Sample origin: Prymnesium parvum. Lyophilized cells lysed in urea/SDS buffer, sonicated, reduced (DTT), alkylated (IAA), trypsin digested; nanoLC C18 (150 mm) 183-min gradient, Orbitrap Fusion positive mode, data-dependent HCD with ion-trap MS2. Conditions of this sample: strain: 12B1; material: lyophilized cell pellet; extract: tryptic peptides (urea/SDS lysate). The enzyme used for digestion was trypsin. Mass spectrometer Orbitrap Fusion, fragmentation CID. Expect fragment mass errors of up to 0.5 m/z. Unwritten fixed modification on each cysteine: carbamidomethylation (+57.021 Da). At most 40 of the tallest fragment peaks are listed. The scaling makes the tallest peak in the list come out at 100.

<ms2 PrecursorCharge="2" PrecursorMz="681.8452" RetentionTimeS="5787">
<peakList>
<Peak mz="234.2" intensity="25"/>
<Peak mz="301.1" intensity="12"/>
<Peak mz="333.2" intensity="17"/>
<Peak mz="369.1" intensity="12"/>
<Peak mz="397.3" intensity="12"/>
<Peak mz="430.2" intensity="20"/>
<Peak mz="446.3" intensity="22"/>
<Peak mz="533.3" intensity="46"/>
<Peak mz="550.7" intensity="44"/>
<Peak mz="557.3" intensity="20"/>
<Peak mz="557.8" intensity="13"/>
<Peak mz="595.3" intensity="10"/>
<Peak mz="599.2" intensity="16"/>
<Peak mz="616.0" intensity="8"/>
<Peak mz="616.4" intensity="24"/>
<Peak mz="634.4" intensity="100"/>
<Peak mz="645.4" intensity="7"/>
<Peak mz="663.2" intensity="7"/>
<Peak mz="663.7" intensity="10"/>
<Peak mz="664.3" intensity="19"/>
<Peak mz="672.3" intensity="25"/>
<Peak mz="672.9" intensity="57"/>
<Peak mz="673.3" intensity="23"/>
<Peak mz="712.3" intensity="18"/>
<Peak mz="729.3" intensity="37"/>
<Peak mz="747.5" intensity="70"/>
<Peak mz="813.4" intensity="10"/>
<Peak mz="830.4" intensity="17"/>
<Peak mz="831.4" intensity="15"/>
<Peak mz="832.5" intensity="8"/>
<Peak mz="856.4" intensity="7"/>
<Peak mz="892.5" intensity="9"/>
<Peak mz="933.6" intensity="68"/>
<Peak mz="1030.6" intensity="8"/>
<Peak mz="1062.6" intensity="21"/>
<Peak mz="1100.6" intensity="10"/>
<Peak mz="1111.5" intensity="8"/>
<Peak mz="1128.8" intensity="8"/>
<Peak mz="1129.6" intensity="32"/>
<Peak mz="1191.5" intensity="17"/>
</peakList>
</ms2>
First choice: GNEEWITSLVSK
Probability correct: 0.99
Other candidates: none in contention
Chemical formula: C60H95N15O21
Precursor error: -5.0 ppm
Bond coverage: 9 of 11
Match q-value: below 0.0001
Protein's organism: Prymnesium parvum
Stretches of unproven order: G1-N2, S11-K12
Identified fragments:
y2	234.2
b3	301.1
y3	333.2
b4	430.2
y4	446.3
y5	533.3
b5-NH3	599.2
y6-H2O or b5	616.4
y6	634.4
parent-H2O^2+	672.9
b6-NH3	712.3
b6	729.3
y7	747.5
b7-NH3	813.4
b7	830.4
y8	933.6
b9	1030.6
y9	1062.6
b10-H2O	1111.5
b10	1129.6
y10	1191.5